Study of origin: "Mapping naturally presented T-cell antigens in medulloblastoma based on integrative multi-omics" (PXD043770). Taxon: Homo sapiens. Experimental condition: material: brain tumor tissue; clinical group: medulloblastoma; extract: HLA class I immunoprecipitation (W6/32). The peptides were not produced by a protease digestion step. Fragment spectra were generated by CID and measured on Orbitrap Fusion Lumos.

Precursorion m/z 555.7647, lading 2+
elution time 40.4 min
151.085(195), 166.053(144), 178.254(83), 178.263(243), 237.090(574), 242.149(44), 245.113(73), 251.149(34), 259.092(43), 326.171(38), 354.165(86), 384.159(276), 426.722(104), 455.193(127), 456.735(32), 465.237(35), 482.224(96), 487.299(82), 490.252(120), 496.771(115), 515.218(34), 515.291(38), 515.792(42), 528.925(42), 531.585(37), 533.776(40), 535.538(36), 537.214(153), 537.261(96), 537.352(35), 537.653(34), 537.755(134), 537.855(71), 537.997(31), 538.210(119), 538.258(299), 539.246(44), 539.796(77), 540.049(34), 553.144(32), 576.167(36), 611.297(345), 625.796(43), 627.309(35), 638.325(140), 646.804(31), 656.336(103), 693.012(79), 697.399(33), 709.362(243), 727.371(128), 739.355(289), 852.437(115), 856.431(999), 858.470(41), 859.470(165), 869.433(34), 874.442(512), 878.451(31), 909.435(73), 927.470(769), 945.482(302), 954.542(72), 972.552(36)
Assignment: EEIQRAFAM(ox) 0.99
Monoisotopic mass: 1109.5175 Da
Precursor error: -2.4 ppm
Share of listed intensity explained: 63%
Bond coverage: 7 of 8
Neutral mass: 1109.515 Da
Peak labels: 166.053 = y1; 237.090 = y2; 384.159 = y3; 455.193 = y4; 611.297 = y5; 739.355 = y6; 852.437 = y7; 426.722 = y7^2+; 259.092 = b2; 656.336 = b5; 727.371 = b6; 874.442 = b7; 945.482 = b8; 354.165 = b3-18; 482.224 = b4-18; 638.325 = b5-18; 709.362 = b6-18; 856.431 = b7-18; 927.470 = b8-18; 242.149 = int. IQ